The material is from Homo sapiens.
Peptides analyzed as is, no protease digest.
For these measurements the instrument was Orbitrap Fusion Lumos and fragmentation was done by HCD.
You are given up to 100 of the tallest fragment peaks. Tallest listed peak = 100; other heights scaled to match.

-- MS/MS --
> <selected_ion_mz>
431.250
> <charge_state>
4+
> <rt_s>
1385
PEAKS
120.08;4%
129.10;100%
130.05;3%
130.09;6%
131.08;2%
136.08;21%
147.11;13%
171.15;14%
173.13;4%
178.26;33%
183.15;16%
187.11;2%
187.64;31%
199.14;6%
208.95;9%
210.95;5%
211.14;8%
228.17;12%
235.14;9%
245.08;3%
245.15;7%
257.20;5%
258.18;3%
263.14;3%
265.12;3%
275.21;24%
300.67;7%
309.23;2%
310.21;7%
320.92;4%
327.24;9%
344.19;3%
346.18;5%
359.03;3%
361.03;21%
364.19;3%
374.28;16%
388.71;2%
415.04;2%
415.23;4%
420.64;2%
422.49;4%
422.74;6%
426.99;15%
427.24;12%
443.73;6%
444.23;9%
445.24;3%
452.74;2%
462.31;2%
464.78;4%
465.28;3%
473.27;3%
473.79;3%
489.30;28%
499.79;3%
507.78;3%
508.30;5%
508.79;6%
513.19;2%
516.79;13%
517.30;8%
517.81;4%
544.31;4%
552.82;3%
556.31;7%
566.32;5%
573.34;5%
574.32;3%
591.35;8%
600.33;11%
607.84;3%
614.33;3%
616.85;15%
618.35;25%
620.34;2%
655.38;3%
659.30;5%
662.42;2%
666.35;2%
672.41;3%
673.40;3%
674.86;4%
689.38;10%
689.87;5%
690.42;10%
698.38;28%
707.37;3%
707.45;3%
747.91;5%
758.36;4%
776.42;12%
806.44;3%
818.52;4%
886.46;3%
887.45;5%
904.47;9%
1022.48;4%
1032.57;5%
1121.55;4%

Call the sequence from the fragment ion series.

The precursor's neutral mass is 1720.971 Da, given m/z 431.250 and charge 4+.

Series: y; read from: C-terminus; start: water plus a proton (19.018):
y1 147.11: +128.09 = K
y2 275.21: +128.10 = K
y3 374.28: +99.07 = V
y4 489.30: +115.02 = D
y5 618.35: +129.05 = E
y6 689.38: +71.03 = A
y7 776.42: +87.04 = S
y8 904.47: +128.05 = Q
y9 1032.57: +128.10 = K
Intact peptide (MH+) less the final y ion: 689.41 = a stretch of undetermined residues

Stepping through the b ions from the N-terminus, beginning from a proton (1.007):
b2 228.17: +227.16 = tentatively K + V, order unknown
b3 327.24: +99.07 = V
b5 591.35: +264.11 = tentatively T + Y, order unknown
b6 690.42: +99.07 = V
b7 818.52: +128.10 = K

These singly charged ions give only part of the sequence: <227.16>V<264.11>VKQSAEDVKK.

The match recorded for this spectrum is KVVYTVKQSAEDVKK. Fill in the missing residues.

227.16 = KV (calculated 227.163)
264.11 = YT (calculated 264.111)
The peptide's calculated mass is 1720.972 Da.

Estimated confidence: very high, 99%
Fragment assignments: 129.10: y1-H2O, 130.09: y1-NH3, 136.08: imm Y, 147.11: y1, 171.15: internal-VV-CO, 187.64: y3++, 199.14: internal-VV, 211.14: b2-NH3, 228.17: b2, 235.14: internal-VY-CO, 245.08: internal-ED, 245.15: y4++, 257.20: y2-H2O, 258.18: y2-NH3, 263.14: internal-VY, 265.12: internal-YT, 275.21: y2, 300.67: y5-H2O++, 309.23: b3-H2O, 310.21: b3-NH3, 327.24: b3, 344.19: internal-KQS, 346.18: internal-VYT-H2O, 364.19: internal-VYT, 374.28: y3, 388.71: y7++, 415.23: internal-KQSA, 426.99: precursor-NH3++++, 427.24: precursor-NH3++++ 13C, 443.73: y8-H2O++, 444.23: y8-NH3++, 452.74: y8++, 464.78: b8-H2O++, 465.28: b8-NH3++, 473.27: b4-NH3, 473.79: b8++, 489.30: y4, 507.78: y9-H2O++, 508.30: b9-H2O++, 508.79: b9-NH3++, 516.79: y9++, 517.30: b9++, 544.31: b10-NH3++, 552.82: b10++, 566.32: y10++, 573.34: b5-H2O, 574.32: b5-NH3, 591.35: b5, 600.33: y5-H2O, 607.84: y11-H2O++, 616.85: y11++, 618.35: y5, 662.42: a6, 666.35: b12-NH3++, 672.41: b6-H2O, 673.40: b6-NH3, 674.86: b12++, 689.38: y6, 689.87: y12-NH3++, 690.42: b6, 698.38: y12++, 747.91: y13++, 776.42: y7, 818.52: b7, 886.46: y8-H2O, 887.45: y8-NH3, 904.47: y8, 1032.57: y9